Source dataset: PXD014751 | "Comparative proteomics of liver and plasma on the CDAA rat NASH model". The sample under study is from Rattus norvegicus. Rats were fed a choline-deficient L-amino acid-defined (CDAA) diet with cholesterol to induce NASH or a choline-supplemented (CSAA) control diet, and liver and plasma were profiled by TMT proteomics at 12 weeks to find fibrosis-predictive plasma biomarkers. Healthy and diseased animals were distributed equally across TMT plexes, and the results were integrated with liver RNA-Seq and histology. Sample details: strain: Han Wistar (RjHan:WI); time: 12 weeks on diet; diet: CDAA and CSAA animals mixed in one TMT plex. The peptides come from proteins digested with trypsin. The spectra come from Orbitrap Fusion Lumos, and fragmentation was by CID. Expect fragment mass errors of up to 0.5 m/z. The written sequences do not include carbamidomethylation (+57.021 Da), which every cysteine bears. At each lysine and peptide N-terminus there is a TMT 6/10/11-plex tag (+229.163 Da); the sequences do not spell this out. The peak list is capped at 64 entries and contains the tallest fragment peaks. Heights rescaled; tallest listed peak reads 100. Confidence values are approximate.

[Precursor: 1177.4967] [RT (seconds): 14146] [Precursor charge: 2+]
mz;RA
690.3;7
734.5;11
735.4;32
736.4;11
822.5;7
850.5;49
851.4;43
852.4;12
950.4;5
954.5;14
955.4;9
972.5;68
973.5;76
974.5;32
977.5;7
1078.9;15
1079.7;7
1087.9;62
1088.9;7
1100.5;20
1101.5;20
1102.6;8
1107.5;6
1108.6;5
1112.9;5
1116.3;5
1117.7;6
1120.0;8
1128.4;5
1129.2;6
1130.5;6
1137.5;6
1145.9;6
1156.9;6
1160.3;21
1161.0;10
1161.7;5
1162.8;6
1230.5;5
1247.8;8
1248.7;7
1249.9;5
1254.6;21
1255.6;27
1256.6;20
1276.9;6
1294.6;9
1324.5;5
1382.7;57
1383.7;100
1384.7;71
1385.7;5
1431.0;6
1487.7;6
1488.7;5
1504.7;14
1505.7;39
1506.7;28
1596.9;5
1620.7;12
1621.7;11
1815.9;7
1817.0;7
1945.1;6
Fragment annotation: b4 (735.4) | b4 isotope (736.4) | a5 (822.5) | b5 (850.5) | y8-H2O (954.5) | y8-H2O isotope (955.4) | y8 (972.5) | y9 (1100.5) | b7 (1107.5) | y10-NH3 (1230.5) | b8 (1254.6) | b9 (1382.7) | y12-NH3 (1487.7) | y12-NH3 isotope (1488.7) | y12 (1504.7)
Interpretation: DFGWDPCFQPDGYEQTY, 90%
PTMs: only the fixed ones
Formula: C105[13C]4H141N22[15N]O34S
Theoretical neutral mass: 2352.9837 Da
Precursor mass error: -2.0 ppm
Explained intensity: 29%
Bonds covered: 5 of 16
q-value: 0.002
Residues the ladder does not order: D1-W4, P6-C7, P10-Y17